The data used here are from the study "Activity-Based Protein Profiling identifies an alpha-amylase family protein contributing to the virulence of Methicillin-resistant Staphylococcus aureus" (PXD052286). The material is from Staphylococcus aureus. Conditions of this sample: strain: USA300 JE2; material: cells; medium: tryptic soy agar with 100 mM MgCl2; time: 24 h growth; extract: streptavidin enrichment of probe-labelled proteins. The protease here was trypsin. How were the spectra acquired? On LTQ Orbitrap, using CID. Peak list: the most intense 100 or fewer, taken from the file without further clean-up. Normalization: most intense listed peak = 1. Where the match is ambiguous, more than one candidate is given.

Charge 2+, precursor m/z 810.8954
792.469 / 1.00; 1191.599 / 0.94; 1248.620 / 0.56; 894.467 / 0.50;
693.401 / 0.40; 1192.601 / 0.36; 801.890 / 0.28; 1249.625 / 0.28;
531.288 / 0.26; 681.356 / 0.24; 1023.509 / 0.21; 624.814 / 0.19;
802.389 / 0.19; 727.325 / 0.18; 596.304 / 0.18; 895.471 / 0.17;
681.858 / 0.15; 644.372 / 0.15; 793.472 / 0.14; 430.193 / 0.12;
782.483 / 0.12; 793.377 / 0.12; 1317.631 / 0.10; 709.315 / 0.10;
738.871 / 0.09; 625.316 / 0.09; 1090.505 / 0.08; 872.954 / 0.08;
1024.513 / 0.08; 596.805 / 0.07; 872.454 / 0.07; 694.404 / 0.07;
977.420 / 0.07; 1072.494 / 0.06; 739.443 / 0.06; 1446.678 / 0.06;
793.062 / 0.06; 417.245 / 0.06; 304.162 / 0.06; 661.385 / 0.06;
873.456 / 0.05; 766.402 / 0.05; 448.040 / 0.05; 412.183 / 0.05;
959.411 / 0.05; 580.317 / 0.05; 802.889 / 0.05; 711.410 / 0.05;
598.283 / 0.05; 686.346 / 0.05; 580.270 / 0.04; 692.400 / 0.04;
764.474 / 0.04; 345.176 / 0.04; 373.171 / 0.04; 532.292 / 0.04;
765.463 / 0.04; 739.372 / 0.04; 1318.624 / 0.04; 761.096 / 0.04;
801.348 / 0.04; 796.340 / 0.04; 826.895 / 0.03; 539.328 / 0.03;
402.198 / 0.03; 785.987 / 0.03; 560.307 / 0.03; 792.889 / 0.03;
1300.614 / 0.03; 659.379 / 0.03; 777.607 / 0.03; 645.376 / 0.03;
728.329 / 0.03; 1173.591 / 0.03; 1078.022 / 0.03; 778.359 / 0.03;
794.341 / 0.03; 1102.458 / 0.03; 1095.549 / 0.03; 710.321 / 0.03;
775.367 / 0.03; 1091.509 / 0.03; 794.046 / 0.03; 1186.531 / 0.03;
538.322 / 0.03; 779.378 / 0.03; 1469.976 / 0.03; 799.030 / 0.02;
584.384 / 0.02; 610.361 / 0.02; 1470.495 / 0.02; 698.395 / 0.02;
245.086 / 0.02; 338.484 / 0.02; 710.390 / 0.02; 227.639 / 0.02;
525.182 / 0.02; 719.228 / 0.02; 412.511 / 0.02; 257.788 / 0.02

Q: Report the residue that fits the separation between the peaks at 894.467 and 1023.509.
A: The step is 129.042; glutamate (E) has residue mass 129.043 and matches it.

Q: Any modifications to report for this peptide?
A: No modification to report.

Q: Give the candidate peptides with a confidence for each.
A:
* GSDLGPAESYLNIER	confident

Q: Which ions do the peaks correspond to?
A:
1191.599: y10
1248.620: y11
894.467: y7
1192.601: y10 isotope
801.890: parent-18^2
1249.625: y11 isotope
531.288: y4
681.356: y12^2
1023.509: y8
624.814: y11^2
802.389: parent-18^2 isotope
727.325: b8
596.304: y10^2
895.471: y7 isotope
681.858: y12^2 isotope
644.372: y5
430.193: b5
1317.631: b13
709.315: b8-18
738.871: y13^2
625.316: y11^2 isotope
1090.505: b11
1024.513: y8 isotope
596.805: y10^2 isotope
977.420: b10
1072.494: b11-18
1446.678: b14
417.245: y3
304.162: y2
412.183: b5-18
959.411: b10-18
802.889: parent-18^2 2nd isotope
598.283: b7
580.270: b7-18
345.176: a4
373.171: b4
532.292: y4 isotope
739.372: y13^2 isotope
1318.624: b13 isotope
796.340: b9-18
402.198: a5
1300.614: b13-17
645.376: y5 isotope
728.329: b8 isotope
1173.591: y10-18
710.321: b8-18 isotope
1091.509: b11 isotope
1186.531: b12-18

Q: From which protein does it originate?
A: Pyruvate carboxylase (pycA, A0A0H3JRU9), residues 54 to 68.